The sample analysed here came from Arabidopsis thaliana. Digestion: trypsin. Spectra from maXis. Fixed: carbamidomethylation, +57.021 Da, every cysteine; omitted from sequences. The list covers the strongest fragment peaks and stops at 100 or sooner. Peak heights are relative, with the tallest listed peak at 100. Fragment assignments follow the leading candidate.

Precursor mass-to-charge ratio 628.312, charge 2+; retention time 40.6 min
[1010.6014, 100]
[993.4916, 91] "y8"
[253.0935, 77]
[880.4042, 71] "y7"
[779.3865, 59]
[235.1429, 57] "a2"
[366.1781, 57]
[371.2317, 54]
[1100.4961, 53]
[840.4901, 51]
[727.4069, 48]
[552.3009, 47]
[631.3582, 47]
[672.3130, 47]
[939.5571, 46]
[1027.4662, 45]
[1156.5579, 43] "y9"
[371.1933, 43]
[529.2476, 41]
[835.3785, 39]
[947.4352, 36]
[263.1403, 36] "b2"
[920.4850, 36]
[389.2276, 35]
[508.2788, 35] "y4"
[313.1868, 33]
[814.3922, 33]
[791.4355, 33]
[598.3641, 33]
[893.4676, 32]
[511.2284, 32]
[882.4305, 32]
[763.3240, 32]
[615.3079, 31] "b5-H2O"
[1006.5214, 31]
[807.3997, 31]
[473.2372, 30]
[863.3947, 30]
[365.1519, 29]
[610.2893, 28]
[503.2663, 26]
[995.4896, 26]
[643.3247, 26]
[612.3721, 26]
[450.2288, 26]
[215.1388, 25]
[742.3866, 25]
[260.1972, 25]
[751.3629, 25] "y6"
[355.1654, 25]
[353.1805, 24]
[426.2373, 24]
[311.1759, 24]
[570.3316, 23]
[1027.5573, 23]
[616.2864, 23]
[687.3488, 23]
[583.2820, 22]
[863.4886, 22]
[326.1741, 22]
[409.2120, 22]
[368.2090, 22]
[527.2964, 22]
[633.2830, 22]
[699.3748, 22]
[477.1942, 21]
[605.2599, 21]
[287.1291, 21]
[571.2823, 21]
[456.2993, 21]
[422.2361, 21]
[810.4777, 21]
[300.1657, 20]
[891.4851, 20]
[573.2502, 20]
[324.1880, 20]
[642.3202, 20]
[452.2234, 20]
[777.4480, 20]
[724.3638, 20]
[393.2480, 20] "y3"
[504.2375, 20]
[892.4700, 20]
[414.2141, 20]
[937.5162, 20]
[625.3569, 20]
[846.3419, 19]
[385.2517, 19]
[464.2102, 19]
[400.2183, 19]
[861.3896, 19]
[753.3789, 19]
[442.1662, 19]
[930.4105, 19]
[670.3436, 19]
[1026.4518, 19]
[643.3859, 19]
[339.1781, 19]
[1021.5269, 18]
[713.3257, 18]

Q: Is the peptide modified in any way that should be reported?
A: No, nothing to report.

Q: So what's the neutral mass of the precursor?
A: In daltons, 1254.609, from (m/z − 1.00728) × 2.

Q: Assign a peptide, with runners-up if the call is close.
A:
1) VYLEQDDFVK (0.99)